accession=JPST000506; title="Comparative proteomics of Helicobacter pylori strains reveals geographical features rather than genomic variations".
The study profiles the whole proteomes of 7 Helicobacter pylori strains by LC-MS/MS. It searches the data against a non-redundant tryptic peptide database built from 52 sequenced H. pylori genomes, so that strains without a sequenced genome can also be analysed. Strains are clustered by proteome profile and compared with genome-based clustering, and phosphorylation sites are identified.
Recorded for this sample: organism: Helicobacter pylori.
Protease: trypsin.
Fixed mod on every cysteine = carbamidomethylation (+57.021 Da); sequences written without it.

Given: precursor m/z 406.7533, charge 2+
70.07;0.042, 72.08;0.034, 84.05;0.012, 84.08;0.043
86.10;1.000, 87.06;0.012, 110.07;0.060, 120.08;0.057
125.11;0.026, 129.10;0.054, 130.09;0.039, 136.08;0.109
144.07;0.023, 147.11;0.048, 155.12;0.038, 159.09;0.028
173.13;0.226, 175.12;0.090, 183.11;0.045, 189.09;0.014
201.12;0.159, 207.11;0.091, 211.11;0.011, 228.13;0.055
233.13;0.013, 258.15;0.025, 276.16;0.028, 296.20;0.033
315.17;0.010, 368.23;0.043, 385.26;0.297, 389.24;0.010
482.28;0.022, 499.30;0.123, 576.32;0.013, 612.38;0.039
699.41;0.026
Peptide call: LSLNPIR
Estimated probability: 99%
Modifications: none
Precursor mass error: +0.6 ppm
Explained intensity: 74%
Bond coverage: 5 of 6
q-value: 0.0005
Order not shown by the fragments: P5-I6
Fragment ions:
y1	175.12
y3	385.26
y4	499.30
y5	612.38
y6	699.41
b2	201.12
y3-17	368.23
y4-17	482.28
b2-18	183.11
b3-18	296.20
a2	173.13
internal-LN	228.13
internal-SLN	315.17
imm. P	70.07
imm. L/I	86.10
imm. N	87.06